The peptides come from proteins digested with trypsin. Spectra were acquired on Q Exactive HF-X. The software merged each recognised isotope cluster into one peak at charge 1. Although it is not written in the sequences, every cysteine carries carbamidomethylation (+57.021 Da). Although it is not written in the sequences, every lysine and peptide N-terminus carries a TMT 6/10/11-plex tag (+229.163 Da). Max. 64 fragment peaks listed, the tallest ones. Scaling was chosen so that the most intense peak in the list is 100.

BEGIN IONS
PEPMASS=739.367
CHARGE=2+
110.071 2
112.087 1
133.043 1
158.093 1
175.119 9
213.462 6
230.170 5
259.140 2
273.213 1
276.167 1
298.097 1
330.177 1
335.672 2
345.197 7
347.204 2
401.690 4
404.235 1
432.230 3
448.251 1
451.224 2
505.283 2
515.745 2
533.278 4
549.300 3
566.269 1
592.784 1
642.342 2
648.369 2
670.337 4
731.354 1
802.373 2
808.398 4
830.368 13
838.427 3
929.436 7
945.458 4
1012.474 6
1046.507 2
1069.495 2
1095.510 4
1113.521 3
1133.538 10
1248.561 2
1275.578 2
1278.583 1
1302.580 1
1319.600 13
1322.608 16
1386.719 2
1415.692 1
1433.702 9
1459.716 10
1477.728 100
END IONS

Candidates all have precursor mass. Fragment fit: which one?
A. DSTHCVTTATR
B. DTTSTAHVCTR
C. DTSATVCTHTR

Best fit: A
Matched b and y ions: 18 for A, 4 for B and 6 for C.

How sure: confident, 99%
Peak assignments: imm(H) 110.071, imm(R-NH3) 112.087, imm(C(cam)) 133.043, y1-NH3 158.093, y1 175.119, tag ion 230.170, y2-NH3 259.140, y2 276.167, y3-NH3 330.177, b1 345.197, y3 347.204, a2 404.235, b2 432.230, y4 448.251, a3 505.283, b7(2+) 515.745, b3 533.278, y5 549.300, b8(2+) 566.269, b9-H2O(2+) 592.784, a4 642.342, y6 648.369, b4 670.337, a5 802.373, y7 808.398, b5 830.368, b6 929.436, y8 945.458, b7-H2O 1012.474, y9 1046.507, b8-H2O 1113.521, y10 1133.538, precursor 1477.728